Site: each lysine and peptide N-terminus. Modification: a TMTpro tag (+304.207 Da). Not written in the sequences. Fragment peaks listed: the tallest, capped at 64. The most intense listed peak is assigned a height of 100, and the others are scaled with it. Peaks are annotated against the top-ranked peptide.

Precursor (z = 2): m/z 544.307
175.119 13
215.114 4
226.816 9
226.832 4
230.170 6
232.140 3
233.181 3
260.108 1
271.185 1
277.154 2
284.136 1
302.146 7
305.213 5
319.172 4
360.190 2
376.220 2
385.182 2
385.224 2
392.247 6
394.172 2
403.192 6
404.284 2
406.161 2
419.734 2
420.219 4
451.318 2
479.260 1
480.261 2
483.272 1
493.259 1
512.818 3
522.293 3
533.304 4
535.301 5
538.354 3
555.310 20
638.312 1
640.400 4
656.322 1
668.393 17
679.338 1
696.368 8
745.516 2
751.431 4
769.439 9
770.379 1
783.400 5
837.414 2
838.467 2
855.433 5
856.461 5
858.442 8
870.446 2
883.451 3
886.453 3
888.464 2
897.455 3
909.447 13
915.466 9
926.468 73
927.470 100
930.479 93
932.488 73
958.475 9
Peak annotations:
175.119,y1 +R
232.140,y2 +G
319.172,y3 +S
420.219,y4 +T
533.304,y5 +I
696.368,y6 +Y
392.247,b1 +S
555.310,b2 +Y
668.393,b3 +I
769.439,b4 +T
215.114,y2-NH3
302.146,y3-NH3
403.192,y4-NH3
679.338,y6-NH3
751.431,b4-H2O
838.467,b5-H2O
640.400,a3
535.301,precursor-H2O++
305.213,intact tag
Peptide: SYITSGR
Match confidence: near certain
Next best: none found
Formula: C41[13C]7H79N11[15N]2O15
Monoisotopic mass: 1086.5994 Da
Explained intensity: 21%
Cleavages seen: 6 of 6
From protein: Uncharacterized protein (Bd1448, Q6MN17)
Position in protein: 383-389
Precursor neutral mass: 1086.599 Da

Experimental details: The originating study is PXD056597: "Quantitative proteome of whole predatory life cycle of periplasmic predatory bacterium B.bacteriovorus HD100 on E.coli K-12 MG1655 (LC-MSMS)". The sample comes from Bdellovibrio bacteriovorus HD100. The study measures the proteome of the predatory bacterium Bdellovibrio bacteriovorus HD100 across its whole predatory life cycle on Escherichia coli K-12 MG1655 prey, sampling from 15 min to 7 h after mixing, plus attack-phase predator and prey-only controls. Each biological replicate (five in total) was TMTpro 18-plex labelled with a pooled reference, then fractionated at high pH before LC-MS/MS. Recorded for this sample: strain: HD100 and K-12 MG1655; material: cell pellet; genotype: wild type; medium: Ca/HEPES buffer. The digest was prepared with trypsin. The instrument used was Orbitrap Fusion Lumos.